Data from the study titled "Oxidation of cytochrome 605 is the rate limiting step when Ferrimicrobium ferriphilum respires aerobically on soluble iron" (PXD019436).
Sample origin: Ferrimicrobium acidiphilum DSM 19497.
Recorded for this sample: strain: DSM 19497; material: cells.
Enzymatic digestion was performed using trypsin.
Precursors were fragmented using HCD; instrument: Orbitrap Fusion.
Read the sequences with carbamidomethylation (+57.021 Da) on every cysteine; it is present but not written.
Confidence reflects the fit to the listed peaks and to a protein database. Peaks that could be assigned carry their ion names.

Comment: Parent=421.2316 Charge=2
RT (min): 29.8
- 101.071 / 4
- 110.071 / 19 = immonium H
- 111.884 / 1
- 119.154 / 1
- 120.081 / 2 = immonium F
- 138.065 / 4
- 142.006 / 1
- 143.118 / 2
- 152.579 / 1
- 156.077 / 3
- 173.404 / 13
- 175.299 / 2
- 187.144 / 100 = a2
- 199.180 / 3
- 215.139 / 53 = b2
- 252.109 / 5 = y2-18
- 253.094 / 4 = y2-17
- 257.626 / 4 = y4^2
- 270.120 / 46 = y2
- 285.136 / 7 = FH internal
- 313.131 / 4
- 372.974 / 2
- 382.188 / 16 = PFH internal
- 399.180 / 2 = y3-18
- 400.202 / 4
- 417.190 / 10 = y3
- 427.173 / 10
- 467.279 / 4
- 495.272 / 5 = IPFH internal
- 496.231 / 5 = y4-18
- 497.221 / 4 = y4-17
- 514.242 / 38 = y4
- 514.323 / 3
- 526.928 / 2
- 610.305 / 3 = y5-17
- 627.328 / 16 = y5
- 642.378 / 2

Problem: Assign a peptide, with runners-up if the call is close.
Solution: TLIPFHN (98%)